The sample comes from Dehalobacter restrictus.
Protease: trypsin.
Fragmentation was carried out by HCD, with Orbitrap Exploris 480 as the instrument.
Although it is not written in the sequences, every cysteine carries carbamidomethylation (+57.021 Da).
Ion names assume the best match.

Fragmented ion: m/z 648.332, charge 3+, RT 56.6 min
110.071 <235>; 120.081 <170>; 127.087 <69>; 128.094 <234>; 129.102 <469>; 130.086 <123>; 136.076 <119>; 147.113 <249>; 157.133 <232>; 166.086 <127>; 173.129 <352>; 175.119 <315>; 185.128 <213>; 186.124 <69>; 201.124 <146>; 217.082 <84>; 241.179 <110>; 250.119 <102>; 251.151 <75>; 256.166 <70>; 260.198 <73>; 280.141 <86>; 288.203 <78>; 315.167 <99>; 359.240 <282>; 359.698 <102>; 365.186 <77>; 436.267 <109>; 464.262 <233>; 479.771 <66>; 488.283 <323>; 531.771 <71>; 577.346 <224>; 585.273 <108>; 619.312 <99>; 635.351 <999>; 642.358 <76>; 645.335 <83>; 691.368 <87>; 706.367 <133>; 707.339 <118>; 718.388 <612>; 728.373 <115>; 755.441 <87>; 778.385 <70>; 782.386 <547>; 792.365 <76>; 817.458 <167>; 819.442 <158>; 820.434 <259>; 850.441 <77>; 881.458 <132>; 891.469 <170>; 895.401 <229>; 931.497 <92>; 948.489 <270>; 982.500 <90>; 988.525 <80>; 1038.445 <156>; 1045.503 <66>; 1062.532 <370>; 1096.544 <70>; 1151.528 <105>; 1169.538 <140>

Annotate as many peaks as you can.
175.119: y1
288.203: y2
359.240: y3
488.283: y4
635.351: y5
782.386: y6
881.458: y7
185.128: b2
256.166: b3
464.262: b5
577.346: b6
820.434: b8
891.469: b9
948.489: b10
1062.532: b11
531.771: b11²⁺
718.388: y6-CH4SO
817.458: y7-CH4SO
931.497: y8-CH4SO
988.525: y9-CH4SO
1045.503: b11-NH3
157.133: a2
436.267: a5
251.151: internal-HI
280.141: internal-AAH
110.071: imm H
120.081: imm F

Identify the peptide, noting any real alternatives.
LAAAHIENAGNVM[Oxidation]FEALR
Reliability: 0.99

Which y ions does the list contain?
y1, y2, y3, y4, y5, y6 and y7.

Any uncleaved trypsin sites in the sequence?
No missed cleavages.

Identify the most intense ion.
The ion at m/z 635.351 is y5, corresponding to the last 5 residues (FEALR), charge 1+.

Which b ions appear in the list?
b2, b3, b5, b6, b8, b9, b10 and b11.